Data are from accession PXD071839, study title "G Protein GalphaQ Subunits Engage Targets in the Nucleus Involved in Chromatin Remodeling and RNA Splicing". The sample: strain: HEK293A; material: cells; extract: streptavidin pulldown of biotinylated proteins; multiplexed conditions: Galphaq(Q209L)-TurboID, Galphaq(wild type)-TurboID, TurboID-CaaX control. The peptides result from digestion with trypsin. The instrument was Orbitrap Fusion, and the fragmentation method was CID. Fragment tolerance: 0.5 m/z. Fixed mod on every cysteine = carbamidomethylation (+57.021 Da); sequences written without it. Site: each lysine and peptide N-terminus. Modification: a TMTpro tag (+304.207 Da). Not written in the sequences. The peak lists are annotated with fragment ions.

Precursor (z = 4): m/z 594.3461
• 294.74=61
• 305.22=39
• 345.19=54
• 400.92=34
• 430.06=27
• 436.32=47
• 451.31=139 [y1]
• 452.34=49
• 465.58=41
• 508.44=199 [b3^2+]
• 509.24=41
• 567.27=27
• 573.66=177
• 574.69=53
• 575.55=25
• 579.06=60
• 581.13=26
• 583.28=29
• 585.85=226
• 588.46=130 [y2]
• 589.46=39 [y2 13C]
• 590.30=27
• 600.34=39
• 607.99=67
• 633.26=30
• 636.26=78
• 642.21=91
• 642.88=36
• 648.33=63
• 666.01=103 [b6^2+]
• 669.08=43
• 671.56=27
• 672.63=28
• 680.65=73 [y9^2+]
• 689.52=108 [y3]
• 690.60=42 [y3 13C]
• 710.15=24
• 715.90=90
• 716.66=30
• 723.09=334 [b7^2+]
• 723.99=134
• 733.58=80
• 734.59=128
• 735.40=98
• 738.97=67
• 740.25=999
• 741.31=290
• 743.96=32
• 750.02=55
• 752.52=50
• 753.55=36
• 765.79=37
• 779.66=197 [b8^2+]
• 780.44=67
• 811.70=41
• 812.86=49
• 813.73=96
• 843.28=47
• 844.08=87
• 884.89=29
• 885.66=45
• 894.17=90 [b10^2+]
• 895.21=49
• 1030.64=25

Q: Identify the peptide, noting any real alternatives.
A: FKMPSMNIQTHK - near certain, 99%

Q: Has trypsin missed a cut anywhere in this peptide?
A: The chain stayed uncut after K2, which makes 1.

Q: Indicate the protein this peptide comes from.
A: Neuroblast differentiation-associated protein AHNAK (AHNAK, Q09666), residues 1567 to 1578.